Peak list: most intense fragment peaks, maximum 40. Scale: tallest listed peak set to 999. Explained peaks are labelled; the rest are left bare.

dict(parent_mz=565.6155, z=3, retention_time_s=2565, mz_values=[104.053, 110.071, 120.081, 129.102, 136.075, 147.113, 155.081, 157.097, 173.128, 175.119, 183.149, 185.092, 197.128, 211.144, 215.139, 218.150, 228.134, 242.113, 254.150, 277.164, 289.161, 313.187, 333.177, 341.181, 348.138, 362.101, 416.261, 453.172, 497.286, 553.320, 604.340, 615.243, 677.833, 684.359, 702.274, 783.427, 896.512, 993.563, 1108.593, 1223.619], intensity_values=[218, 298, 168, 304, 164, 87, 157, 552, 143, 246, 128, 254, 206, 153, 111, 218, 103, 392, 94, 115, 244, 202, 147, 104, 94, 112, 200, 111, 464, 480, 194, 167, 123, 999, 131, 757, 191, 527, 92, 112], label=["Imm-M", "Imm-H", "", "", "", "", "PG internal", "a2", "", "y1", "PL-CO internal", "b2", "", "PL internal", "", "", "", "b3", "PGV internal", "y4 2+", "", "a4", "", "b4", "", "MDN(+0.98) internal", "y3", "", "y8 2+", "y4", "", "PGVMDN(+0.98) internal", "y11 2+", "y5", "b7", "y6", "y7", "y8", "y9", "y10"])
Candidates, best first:
1) SPGVMDN(+0.98)PLVMHQLR | 0.99
PTMs: deamidation on N7
Formula: C72H119N21O22S2
Theoretical neutral mass: 1693.8280 Da
Mass error: -2.0 ppm
Explained intensity: 76%
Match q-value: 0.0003
Measured neutral mass: 1693.825 Da
Residues the ladder does not order: S1-P2, Q13-L14

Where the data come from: Taxon: Homo sapiens. Conditions of this sample: material: right atrium biopsy; clinical group: mitral valve regurgitation; fraction: 2. The peptides result from digestion with trypsin. Fragment spectra were generated by HCD and measured on Q Exactive.